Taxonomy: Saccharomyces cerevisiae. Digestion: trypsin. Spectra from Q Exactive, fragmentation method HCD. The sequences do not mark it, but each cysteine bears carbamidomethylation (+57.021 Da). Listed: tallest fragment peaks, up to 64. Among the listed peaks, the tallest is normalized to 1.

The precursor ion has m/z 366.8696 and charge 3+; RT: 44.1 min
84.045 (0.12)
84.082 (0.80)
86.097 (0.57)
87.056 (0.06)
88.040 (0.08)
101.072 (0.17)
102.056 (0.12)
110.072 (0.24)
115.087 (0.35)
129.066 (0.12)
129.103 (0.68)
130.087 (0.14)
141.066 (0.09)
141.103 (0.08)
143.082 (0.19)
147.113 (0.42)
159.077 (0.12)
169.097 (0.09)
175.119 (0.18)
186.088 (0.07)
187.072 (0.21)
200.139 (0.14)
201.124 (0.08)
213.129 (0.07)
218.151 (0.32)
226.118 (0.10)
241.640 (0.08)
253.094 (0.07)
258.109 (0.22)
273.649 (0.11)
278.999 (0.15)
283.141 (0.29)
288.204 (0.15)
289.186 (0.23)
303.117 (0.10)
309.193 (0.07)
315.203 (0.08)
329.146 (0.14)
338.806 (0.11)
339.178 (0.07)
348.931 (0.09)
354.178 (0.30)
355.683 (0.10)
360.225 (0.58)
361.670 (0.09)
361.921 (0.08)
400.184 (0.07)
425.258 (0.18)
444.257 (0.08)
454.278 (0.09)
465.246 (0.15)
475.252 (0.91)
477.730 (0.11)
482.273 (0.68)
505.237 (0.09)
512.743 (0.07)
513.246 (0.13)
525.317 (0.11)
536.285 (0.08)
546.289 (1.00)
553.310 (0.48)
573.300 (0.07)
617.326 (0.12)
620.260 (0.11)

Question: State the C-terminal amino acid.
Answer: Lysine, written K.

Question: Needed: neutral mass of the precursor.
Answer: In daltons, 1097.587, from (m/z − 1.00728) × 3.

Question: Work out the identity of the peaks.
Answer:
m/z 147.11: y1 +K
m/z 218.15: y2 +A
m/z 289.19: y3 +A
m/z 360.23: y4 +A
m/z 475.25: y5 +D
m/z 546.29: y6 +A
m/z 273.65: y6²⁺
m/z 617.33: y7 +A
m/z 200.14: b2 +KA
m/z 213.13: b5²⁺ +PAG
m/z 482.27: b6 +G
m/z 241.64: b6²⁺
m/z 553.31: b7 +A
m/z 129.10: y1-H2O
m/z 130.09: y1-NH3
m/z 201.12: y2-NH3
m/z 465.25: b6-NH3
m/z 536.29: b7-NH3
m/z 454.28: a6
m/z 525.32: a7
m/z 101.07: internal AG-CO
m/z 115.09: internal AA-CO
m/z 129.07: internal AG
m/z 141.10: internal AP-CO
m/z 143.08: internal AA
m/z 159.08: internal AD-CO
m/z 169.10: internal AP
m/z 186.09: internal AGG
m/z 187.07: internal AD
m/z 226.12: internal PAG
m/z 258.11: internal AAD
m/z 283.14: internal PAGG
m/z 329.15: internal AADA
m/z 354.18: internal PAGGA
m/z 84.08: imm K-NH3
m/z 88.04: imm D

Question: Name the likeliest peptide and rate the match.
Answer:
#1 KAPAGGAADAAAK, 99%